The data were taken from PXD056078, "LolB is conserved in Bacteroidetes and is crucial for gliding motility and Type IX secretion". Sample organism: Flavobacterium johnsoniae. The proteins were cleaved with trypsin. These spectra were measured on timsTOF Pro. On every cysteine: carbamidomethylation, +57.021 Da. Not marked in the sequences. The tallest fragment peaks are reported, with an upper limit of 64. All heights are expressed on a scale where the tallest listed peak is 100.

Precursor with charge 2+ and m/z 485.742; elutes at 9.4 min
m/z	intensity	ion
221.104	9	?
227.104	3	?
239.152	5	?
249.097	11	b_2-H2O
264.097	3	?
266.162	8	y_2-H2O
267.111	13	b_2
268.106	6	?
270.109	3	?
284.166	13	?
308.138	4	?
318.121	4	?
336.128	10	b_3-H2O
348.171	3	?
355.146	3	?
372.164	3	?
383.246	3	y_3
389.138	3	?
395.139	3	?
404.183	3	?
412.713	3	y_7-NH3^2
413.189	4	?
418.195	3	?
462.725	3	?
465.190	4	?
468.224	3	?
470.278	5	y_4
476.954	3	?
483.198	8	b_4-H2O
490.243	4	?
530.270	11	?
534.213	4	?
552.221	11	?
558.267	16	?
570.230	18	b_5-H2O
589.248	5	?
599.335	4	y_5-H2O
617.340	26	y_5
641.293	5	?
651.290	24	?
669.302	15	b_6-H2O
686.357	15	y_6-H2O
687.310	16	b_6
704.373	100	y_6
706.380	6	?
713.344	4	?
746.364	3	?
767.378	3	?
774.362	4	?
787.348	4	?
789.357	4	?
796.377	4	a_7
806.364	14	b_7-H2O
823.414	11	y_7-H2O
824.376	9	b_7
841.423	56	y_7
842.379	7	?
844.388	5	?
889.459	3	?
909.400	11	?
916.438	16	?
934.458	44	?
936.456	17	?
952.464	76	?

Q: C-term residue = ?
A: Lysine, i.e. K.

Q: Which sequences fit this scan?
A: EHSFSVHK
Probability correct: 0.99